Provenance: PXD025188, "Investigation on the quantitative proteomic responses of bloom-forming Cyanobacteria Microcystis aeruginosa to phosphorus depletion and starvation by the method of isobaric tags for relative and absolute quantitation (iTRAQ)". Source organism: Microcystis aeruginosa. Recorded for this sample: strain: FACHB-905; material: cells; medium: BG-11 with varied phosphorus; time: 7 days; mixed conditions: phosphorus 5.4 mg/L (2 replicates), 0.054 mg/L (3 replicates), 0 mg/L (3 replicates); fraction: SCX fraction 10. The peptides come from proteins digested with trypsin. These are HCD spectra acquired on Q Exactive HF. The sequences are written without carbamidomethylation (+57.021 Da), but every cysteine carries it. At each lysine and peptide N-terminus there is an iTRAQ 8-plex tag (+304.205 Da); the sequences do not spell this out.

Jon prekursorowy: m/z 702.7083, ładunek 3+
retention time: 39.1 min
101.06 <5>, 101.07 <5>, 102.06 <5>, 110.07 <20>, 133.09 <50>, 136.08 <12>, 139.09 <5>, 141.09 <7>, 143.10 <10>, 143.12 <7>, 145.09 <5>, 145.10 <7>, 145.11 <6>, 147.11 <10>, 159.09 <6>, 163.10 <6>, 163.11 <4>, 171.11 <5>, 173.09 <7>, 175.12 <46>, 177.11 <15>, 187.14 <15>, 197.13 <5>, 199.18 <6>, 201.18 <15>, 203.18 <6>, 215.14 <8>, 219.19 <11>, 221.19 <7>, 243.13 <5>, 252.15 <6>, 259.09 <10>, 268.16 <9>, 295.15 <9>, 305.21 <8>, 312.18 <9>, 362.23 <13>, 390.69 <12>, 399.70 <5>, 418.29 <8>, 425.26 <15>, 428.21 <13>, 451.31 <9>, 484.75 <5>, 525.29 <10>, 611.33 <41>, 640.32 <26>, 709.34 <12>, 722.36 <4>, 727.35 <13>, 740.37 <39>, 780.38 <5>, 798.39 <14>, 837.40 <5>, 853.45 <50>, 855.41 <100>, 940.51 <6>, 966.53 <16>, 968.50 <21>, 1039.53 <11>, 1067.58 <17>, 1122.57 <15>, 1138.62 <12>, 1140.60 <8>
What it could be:
1) GYDSAGIATILEGELHR, 99%
Elemental formula: C85[13C]7H148N25[15N]O30 | Calculated monoisotopic mass: 2105.1060 Da | Error: -1.4 ppm | Explained intensity: 68% | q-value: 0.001 | Organism: Microcystis aeruginosa | Neutral mass: 2105.103 Da
Annotation: {"b6": 855.41, "y7": 853.45, "y1": 175.12, "y5": 611.33, "y6": 740.37, "b3": 640.32, "b7": 968.50, "imm(H)": 110.07, "y9": 1067.58, "y8": 966.53, "internal-TI-CO": 187.14, "b9-H2O": 1122.57, "y3": 425.26, "b5": 798.39, "b4": 727.35, "b1": 362.23, "imm(Y)": 136.08, "b4-H2O": 709.34, "y10": 1138.62, "b8": 1039.53, "b2": 525.29, "y2": 312.18, "y2-NH3": 295.15, "internal-TI": 215.14, "internal-AT": 173.09, "internal-GI-CO": 143.12, "a7": 940.51, "b5-H2O": 780.38, "internal-GI": 171.11, "internal-TI-H2O": 197.13, "internal-LE": 243.13, "b6-H2O": 837.40, "imm(E)": 102.06, "y6-H2O": 722.36}